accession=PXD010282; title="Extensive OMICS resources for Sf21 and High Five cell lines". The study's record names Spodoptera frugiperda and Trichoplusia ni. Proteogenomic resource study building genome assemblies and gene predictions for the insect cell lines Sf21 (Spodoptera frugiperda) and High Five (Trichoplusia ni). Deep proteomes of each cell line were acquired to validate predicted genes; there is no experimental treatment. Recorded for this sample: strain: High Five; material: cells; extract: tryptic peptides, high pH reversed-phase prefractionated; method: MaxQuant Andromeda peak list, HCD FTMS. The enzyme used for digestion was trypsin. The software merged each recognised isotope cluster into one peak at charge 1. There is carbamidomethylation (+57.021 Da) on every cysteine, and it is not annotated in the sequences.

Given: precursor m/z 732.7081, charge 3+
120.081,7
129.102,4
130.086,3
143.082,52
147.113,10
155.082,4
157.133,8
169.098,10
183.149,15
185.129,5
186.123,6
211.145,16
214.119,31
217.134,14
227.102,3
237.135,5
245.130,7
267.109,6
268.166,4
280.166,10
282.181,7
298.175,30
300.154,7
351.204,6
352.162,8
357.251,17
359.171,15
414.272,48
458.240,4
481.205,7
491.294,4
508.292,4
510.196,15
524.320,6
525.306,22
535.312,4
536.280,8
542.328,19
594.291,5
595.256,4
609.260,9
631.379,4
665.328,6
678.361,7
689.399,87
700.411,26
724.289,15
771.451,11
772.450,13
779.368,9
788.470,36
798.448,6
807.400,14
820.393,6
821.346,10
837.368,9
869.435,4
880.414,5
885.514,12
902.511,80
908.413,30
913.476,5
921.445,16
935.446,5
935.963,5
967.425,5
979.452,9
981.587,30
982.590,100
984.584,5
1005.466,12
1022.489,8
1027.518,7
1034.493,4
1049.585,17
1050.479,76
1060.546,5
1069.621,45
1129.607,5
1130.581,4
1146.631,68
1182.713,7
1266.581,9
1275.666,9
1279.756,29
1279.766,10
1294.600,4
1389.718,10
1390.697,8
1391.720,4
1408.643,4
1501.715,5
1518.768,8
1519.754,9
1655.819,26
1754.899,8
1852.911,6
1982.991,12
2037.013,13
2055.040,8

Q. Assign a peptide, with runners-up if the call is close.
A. {"AAALDVHENEPFNVFQGPLK": "99%"}

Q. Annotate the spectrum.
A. 147.113 is y1, 357.251 is y3, 414.272 is y4, 542.328 is y5, 689.399 is y6, 788.470 is y7, 902.511 is y8, 1049.585 is y9, 1146.631 is y10, 1275.666 is y11, 1389.718 is y12, 1518.768 is y13, 1655.819 is y14, 1754.899 is y15, 935.446 is y16^2, 1982.991 is y17, 1027.518 is y18^2, 143.082 is b2, 214.119 is b3, 678.361 is b7, 807.400 is b8, 921.445 is b9, 1050.479 is b10, 1294.600 is b12, 1408.643 is b13, 129.102 is y1-H2O, 130.086 is y1-NH3, 525.306 is y5-NH3, 771.451 is y7-NH3, 1129.607 is y10-NH3, 1501.715 is y13-NH3, 869.435 is y15-NH3^2, 1852.911 is y16-NH3, 2037.013 is y18-NH3, 186.123 is a3, 1022.489 is a10, 155.082 is internal-GP, 157.133 is internal-AL-CO, 183.149 is internal-PL-CO, 185.129 is internal-AL, 211.145 is internal-PL, 217.134 is internal-PF-CO, 227.102 is internal-EP, 237.135 is internal-VH, 245.130 is internal-PF, 267.109 is internal-HE, 268.166 is internal-GPL, 300.154 is internal-ALD, 352.162 is internal-DVH, 359.171 is internal-PFN, 458.240 is internal-PFNV, 481.205 is internal-DVHE, 510.196 is internal-HENE, 120.081 is imm. F

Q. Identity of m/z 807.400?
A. What appears at m/z 807.400 is b8, namely the first 8 residues (AAALDVHE), charge 1+.

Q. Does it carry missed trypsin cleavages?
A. No site was missed.

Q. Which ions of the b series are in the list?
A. b2, b3, b7, b8, b9, b10, b12 and b13.

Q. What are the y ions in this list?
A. y1, y3, y4, y5, y6, y7, y8, y9, y10, y11, y12, y13, y14, y15, y16, y17 and y18.